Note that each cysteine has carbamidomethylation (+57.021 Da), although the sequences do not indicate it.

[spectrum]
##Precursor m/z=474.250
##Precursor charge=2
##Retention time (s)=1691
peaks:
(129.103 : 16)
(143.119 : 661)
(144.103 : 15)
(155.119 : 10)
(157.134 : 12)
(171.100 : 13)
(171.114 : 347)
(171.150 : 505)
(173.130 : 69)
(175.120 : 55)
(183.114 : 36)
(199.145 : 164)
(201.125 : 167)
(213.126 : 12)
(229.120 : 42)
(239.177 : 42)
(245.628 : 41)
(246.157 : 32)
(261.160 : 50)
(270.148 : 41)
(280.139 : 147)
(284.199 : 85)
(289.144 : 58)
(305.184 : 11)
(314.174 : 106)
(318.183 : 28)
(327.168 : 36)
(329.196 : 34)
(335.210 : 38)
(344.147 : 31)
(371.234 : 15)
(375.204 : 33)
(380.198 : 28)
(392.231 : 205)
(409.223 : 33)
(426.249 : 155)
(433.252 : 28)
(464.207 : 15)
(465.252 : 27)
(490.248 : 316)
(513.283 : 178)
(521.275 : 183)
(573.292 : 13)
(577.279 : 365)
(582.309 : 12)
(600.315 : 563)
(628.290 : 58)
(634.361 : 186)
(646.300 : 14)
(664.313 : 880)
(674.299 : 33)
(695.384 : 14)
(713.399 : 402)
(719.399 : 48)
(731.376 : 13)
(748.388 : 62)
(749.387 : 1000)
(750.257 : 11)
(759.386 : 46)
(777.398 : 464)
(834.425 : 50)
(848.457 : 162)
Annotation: [(175.12, "y(1)"), (246.16, "y(2)"), (490.25, "y(4)"), (245.63, "y(4)²⁺"), (577.28, "y(5)"), (289.14, "y(5)²⁺"), (664.31, "y(6)"), (777.40, "y(7)"), (171.11, "b(2)"), (284.20, "b(3)"), (371.23, "b(4)"), (329.20, "y(3)-CH4SO"), (426.25, "y(4)-CH4SO"), (513.28, "y(5)-CH4SO"), (280.14, "y(5)-H2O²⁺"), (600.32, "y(6)-CH4SO"), (646.30, "y(6)-H2O"), (713.40, "y(7)-CH4SO"), (759.39, "y(7)-H2O"), (380.20, "y(7)-H2O²⁺"), (143.12, "a(2)"), (465.25, "precursor-H2O²⁺"), (173.13, "int(LS-CO)"), (183.11, "int(LS-H2O)"), (201.13, "int(LS)")]
Peptide call: GILSSPM(ox)AR
Assignment confidence: fairly high
Close rivals: n/a
Explained intensity: 61%
Bond coverage: 6 of 8
From protein: HEAT repeat-containing protein 5A (HEATR5A, Q86XA9)
Observed mass: 946.485 Da
Residues the ladder does not order: G1-I2, P6-M7

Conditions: organism=Homo sapiens. Digestion protease: trypsin. Tandem mass spectra were obtained by HCD.